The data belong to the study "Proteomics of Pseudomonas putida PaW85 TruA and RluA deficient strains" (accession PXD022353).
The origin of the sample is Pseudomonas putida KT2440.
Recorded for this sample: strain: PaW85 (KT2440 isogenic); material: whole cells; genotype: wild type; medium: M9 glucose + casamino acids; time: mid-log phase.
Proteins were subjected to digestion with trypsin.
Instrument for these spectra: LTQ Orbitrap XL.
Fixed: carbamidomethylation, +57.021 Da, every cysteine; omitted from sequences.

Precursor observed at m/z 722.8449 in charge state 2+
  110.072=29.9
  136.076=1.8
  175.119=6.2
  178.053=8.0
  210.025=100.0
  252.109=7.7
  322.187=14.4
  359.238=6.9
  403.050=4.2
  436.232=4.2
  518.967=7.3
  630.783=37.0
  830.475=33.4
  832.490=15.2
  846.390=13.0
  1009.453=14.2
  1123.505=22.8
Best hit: LAHNYGDEADIAR (near certain)
Modified residues: none; Calculated mass: 1443.6743 Da; Cleavages seen: 6 of 12; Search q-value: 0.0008; Protein match: tRNA 2-(methylsulfanyl)-N(6)-isopentenyladenosine(37) hydroxylase (miaE, Q88KV1); Position in protein: 161-173; Organism: Pseudomonas putida; Stretches of unproven order: L1-A2, G6-D10, I11-A12
Fragment matches:
mz,ion
175.119,y1
359.238,y3
846.390,y8
1009.453,y9
1123.505,y10
630.783,y11(2+)
322.187,b3
436.232,b4
252.109,internal HN
110.072,immonium H
136.076,immonium Y